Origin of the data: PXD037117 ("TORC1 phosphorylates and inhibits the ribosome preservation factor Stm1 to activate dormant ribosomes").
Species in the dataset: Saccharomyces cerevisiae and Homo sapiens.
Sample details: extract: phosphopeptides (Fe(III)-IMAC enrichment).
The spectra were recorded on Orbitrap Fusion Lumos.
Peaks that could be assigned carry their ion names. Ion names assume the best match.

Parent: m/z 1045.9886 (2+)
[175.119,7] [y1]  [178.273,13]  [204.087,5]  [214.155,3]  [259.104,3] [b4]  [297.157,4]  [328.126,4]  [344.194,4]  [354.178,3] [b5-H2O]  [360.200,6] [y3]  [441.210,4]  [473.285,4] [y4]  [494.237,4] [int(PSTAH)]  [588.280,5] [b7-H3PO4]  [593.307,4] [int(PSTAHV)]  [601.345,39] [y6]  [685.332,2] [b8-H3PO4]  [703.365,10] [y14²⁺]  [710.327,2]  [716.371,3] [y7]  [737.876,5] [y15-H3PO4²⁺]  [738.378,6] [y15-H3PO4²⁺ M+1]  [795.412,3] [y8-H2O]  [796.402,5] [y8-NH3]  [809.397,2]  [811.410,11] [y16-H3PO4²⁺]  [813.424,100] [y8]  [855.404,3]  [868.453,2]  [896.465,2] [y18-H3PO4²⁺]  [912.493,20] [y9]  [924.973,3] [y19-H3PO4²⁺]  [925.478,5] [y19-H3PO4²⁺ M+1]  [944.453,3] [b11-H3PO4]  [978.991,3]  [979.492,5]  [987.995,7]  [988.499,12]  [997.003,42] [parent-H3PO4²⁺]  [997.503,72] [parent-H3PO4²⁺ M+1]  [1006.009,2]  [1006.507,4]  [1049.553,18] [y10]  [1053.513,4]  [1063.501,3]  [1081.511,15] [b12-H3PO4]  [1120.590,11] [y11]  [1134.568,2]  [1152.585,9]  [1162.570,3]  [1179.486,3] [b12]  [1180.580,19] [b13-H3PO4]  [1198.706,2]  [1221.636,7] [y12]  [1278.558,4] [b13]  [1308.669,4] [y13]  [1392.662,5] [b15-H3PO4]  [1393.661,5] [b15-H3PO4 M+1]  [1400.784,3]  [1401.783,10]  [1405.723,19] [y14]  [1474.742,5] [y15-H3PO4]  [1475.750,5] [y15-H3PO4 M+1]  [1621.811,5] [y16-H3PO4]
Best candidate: GSGGLFS(ph)PSTAHVPDGALGQR 99%
Chemical formula: C86H136N27O32P
Monoisotopic mass: 2089.9582 Da
Error: +2.1 ppm
Bond coverage: 13 of 20